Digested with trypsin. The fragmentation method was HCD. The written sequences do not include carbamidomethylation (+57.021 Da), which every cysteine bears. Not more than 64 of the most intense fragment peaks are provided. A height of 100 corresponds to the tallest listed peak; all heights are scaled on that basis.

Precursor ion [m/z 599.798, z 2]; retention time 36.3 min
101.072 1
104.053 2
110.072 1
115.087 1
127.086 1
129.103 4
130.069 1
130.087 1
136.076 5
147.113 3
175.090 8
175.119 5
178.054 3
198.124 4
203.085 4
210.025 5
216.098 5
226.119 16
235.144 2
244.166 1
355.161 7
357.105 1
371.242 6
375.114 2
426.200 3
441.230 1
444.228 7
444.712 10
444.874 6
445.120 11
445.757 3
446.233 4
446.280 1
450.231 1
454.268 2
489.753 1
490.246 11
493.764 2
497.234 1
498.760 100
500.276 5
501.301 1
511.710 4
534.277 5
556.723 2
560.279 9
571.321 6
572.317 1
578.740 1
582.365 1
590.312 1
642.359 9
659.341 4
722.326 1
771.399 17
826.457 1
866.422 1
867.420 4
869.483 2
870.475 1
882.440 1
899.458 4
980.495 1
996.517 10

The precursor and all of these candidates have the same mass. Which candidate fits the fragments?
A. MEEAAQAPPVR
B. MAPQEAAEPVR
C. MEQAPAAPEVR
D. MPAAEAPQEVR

Pick B, MAPQEAAEPVR. The number of matched b and y ions is 3 for A, 12 for B, 5 for C and 4 for D.

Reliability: 99%
Peaks accounted for:
- 101.072: Imm-Q
- 104.053: Imm-M
- 175.090: a2
- 175.119: y1
- 198.124: internal-PQ-CO
- 203.085: b2
- 226.119: internal-PQ
- 355.161: internal-PQE
- 371.242: y3
- 426.200: internal-APQE
- 441.230: y8-H2O^2
- 450.231: y8^2
- 489.753: y9-H2O^2
- 490.246: y9-NH3^2
- 497.234: internal-PQEAA
- 498.760: y9^2
- 500.276: y4
- 534.277: y10^2
- 571.321: y5
- 642.359: y6
- 771.399: y7
- 882.440: y8-NH3
- 899.458: y8
- 996.517: y9